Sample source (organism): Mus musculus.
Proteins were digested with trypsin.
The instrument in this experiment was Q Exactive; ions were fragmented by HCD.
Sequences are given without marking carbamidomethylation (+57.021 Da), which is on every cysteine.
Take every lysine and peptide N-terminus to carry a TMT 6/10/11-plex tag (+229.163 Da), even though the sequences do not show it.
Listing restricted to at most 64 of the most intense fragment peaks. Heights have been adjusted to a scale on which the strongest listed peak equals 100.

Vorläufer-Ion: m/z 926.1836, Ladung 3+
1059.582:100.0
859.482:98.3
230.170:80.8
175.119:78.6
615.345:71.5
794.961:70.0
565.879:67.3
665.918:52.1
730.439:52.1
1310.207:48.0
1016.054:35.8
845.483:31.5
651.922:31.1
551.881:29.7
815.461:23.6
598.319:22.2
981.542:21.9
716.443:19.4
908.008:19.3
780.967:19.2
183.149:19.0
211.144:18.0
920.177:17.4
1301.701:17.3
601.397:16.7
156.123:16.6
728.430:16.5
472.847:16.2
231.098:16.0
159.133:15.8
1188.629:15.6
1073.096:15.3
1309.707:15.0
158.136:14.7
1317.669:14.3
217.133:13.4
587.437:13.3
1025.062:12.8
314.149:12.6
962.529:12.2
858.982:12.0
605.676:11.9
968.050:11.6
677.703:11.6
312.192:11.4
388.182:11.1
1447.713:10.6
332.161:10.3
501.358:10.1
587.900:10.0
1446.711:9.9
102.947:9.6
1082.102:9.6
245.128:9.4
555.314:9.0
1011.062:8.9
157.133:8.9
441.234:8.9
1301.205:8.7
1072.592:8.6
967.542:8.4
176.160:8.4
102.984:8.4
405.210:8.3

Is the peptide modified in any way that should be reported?
No, none.

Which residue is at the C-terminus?
R = arginine.

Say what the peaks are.
mz,ion
175.119,y1 +R
405.210,y3 +TE
615.345,y5 +PL
728.430,y6 +L
815.461,y7 +S
962.529,y8 +F
1059.582,y9 +P
1188.629,y10 +E
1317.669,y11 +E
1446.711,y12 +E
472.847,b2++ +KK
501.358,b3++ +G
565.879,b4++ +E
601.397,b5++ +A
665.918,b6++ +E
730.439,b7++ +E
794.961,b8++ +E
859.482,b9++ +E
908.008,b10++ +P
981.542,b11++ +F
1025.062,b12++ +S
388.182,y3-NH3
598.319,y5-NH3
1016.054,b12-H2O++
1072.592,b13-H2O++
1073.096,b13-NH3++
920.177,parent-H2O+++
183.149,LP-CO internal
211.144,LP internal
217.133,PF-CO internal
231.098,TE internal
245.128,PF internal
312.192,PLT internal
314.149,PFS-H2O internal
332.161,PFS internal
441.234,PLTE internal
230.170,cleaved tag
1447.713,y12 isotope

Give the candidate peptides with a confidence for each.
KKGEAEEEEPFSLPLTER
Reliability: firm
Lower-ranked matches: none close

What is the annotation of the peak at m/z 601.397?
Assignment for m/z 601.397: b5++, i.e. the first 5 residues (KKGEA), charge 2+.